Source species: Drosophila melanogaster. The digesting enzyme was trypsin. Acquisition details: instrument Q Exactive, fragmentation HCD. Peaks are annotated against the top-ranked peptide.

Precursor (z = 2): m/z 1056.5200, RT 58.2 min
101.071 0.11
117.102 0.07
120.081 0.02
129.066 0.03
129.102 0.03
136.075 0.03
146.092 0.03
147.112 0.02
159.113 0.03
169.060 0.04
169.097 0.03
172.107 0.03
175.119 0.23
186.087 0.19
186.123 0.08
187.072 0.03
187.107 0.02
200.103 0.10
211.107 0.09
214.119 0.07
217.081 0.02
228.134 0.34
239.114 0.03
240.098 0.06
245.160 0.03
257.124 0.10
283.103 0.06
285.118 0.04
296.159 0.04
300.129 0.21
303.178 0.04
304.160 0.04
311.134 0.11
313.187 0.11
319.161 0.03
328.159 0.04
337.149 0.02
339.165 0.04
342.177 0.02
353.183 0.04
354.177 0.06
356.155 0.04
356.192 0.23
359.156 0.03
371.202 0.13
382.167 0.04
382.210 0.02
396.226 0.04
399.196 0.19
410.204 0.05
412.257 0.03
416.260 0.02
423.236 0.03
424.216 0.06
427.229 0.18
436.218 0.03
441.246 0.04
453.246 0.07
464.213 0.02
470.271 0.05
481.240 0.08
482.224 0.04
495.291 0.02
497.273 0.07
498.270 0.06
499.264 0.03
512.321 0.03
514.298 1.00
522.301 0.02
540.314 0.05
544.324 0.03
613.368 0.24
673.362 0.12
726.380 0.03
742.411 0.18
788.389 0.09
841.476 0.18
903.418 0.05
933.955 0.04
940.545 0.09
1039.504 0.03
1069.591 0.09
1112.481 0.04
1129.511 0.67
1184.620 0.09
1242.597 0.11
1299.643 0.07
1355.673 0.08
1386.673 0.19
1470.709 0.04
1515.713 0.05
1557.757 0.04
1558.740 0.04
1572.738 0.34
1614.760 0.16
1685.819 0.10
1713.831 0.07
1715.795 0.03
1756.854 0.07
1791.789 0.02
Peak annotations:
- y4+, 514.298
- b2+, 228.134
- y14+, 1572.738
- y5+, 613.368
- b3+, 356.192
- y1+, 175.119
- y12+, 1386.673
- b4+, 427.229
- y6+, 742.411
- y7+, 841.476
- int QAL, 313.187
- imm(Q), 101.071
- int QA, 200.103
- y15+, 1685.819
- int QQ, 257.124
- y10+, 1184.620
- b2-NH3+, 211.107
- y8+, 940.545
- y9+, 1069.591
- y16+, 1756.854
- y4-NH3+, 497.273
- y11+, 1299.643
- b5+, 540.314
- y13+, 1515.713
- b4-NH3+, 410.204
- y17-H2O++, 933.955
- int QQAL, 441.246
- int QQA, 328.159
- b3-NH3+, 339.165
- int GE-H2O, 169.060
- y2+, 304.160
- int GE, 187.072
- a5+, 512.321
- b7+, 726.380
- int QA-CO, 172.107
- b5-H2O+, 522.301
- int ES, 217.081
Peptide call: VQQALGESDDEVVEVPIER
Assignment confidence: 90%
Modifications: none
Theoretical neutral mass: 2111.0382 Da
Precursor mass error: -6.1 ppm
Matched intensity: 53%
Cleavages seen: 16 of 18